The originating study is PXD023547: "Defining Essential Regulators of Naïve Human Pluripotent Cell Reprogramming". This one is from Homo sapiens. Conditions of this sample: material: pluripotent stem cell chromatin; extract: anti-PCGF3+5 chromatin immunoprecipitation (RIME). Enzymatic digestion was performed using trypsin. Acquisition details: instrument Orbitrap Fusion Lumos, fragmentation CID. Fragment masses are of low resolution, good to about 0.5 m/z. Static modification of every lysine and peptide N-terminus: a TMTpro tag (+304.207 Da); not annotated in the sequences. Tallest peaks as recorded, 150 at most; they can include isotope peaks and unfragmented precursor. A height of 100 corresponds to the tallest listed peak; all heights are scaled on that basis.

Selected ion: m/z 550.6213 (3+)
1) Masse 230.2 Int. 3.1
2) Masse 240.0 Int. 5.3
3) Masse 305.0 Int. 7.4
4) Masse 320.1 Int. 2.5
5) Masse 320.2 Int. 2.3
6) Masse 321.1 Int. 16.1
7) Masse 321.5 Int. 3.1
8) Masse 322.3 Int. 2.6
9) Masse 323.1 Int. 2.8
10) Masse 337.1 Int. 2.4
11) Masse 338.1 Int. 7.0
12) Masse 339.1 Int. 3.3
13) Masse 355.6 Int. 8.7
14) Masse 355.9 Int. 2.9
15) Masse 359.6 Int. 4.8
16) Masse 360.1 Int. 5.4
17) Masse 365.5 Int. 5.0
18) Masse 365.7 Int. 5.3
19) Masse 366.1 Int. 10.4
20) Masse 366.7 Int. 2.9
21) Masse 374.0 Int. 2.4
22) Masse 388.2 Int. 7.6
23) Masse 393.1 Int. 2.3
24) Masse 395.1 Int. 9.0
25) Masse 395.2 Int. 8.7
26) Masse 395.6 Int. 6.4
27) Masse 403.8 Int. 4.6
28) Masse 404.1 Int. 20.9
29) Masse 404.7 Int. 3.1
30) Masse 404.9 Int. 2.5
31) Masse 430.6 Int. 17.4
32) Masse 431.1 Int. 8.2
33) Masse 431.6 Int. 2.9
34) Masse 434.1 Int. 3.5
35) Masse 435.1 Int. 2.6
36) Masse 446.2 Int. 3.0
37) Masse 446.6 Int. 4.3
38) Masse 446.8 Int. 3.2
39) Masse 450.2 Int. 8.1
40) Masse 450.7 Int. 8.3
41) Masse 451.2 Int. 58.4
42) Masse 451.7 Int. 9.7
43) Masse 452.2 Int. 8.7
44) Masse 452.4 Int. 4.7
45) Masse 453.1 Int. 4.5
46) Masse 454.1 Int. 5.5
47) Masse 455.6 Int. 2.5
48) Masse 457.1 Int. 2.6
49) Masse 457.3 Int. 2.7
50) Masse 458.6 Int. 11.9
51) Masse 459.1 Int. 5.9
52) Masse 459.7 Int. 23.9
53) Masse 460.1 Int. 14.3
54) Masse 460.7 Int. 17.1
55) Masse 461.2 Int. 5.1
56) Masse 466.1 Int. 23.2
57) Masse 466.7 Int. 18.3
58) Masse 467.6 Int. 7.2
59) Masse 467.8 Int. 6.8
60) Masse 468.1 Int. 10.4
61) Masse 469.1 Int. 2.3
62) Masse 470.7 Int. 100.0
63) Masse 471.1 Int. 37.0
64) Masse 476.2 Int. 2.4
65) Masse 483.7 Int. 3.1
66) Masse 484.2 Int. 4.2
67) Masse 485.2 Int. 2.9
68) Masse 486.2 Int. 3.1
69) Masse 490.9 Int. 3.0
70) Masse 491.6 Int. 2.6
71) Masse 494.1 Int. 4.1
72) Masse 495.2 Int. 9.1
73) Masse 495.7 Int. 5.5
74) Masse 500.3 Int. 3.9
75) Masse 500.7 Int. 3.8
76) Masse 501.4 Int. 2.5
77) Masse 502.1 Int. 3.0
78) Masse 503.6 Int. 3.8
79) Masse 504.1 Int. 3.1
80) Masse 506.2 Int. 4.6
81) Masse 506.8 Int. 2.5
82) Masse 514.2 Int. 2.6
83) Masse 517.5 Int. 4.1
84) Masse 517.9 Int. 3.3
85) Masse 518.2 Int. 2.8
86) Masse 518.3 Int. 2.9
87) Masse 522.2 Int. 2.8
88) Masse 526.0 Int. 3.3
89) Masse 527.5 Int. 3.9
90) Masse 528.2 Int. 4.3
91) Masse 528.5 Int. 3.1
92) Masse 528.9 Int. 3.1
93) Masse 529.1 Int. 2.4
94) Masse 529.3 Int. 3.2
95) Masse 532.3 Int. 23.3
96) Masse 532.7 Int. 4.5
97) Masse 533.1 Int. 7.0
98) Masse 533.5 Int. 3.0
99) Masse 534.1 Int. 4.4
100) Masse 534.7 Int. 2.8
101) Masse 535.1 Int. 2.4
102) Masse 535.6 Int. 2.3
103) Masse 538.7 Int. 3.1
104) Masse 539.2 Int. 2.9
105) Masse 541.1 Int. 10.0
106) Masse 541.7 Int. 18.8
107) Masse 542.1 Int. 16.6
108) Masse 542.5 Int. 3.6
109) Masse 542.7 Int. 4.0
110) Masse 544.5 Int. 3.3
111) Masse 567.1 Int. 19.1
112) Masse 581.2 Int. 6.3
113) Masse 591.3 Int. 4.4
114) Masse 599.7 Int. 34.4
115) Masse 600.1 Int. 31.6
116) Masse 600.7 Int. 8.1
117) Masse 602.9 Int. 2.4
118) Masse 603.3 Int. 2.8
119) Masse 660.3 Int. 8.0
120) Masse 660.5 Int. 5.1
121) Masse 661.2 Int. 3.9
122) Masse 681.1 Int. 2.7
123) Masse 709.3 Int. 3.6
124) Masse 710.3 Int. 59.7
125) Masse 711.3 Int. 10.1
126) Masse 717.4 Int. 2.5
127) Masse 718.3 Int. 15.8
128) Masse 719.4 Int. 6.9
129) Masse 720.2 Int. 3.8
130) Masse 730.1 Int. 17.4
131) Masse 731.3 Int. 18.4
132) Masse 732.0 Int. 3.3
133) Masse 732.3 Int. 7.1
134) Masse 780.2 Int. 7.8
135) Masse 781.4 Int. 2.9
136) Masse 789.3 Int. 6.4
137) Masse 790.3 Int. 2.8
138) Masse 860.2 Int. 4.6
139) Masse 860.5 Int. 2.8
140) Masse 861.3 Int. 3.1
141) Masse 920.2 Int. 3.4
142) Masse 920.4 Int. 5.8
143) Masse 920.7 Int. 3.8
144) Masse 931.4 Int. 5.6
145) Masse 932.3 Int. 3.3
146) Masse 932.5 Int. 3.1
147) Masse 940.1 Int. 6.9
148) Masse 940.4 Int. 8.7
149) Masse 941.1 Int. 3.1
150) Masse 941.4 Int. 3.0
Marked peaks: 338.1 is y2+ +YR, 567.1 is y4+ +ND, 730.1 is y5+ +Y, 940.4 is y7+ +PL, 470.7 is y7++, 468.1 is b1+ +Y, 581.2 is b2+ +L, 710.3 is b3+ +E, 920.4 is b5+ +PL, 542.1 is b6++ +Y, 599.7 is b7++ +N, 321.1 is y2-NH3+, 451.7 is b5-H2O++, 469.1 is b1+ M+1, 711.3 is b3+ M+1
Leading candidate: YLEPLYNDYR 0.99
PTMs: only the fixed ones | Mass error: -0.1 ppm | Matched intensity: 27% | Bonds covered: 7 of 9 | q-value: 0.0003 | Protein: Pre-mRNA-splicing factor 38A (PRPF38A, Q8NAV1) | Residues: 119-128 | Species: Homo sapiens